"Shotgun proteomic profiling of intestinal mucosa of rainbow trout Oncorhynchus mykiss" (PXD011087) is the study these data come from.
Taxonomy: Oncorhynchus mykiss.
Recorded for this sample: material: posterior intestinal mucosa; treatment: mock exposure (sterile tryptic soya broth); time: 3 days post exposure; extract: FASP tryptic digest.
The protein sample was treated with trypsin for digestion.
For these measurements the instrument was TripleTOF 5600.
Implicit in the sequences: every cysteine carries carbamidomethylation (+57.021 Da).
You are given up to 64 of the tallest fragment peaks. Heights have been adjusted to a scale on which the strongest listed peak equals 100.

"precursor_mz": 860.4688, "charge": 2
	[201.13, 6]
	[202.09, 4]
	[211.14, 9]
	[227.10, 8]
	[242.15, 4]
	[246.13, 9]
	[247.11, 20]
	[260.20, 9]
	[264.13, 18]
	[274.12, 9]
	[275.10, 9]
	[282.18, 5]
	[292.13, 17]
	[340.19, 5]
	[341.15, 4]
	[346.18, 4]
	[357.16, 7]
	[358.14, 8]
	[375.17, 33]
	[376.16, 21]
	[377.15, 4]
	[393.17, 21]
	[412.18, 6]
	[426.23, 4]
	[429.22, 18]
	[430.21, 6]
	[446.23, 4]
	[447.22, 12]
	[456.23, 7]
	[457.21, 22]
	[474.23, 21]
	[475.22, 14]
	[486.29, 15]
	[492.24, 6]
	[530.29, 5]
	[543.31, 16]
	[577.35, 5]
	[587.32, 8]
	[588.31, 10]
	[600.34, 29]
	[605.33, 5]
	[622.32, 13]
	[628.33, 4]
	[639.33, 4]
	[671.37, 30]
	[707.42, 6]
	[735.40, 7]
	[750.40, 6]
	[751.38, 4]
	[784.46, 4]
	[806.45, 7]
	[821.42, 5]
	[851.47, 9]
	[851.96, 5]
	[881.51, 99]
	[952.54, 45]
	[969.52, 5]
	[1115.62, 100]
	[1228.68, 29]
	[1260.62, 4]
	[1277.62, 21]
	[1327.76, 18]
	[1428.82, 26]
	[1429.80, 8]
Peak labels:
y2: 260.20
y4: 486.29
y5: 543.31
y6: 600.34
y7: 671.37
y8: 784.46
y9: 881.51
y10: 952.54
y11: 1115.62
y12: 1228.68
y13: 1327.76
y14: 1428.82
b2: 292.13
b3: 393.17
b4: 492.24
b5: 605.33
b2-H2O: 274.12
b2-NH3: 275.10
b3-H2O: 375.17
b3-NH3: 376.16
b4-H2O: 474.23
b4-NH3: 475.22
b5-H2O: 587.32
b5-NH3: 588.31
b7-H2O: 821.42
a2: 264.13
p-H2O++: 851.47
p-NH3++: 851.96
internal PE: 227.10
internal APL: 282.18
internal PEL: 340.19
Leading candidate: QYTVIYAPLAGGPELK
How sure: 99%
Mods: none
Molecular formula: C81H126N18O23
Error: -0.7 ppm
Cleavages seen: 12 of 15
Precursor neutral mass: 1718.923 Da
Order not fixed by the main ion series: Q1-Y2, P13-E14, L15-K16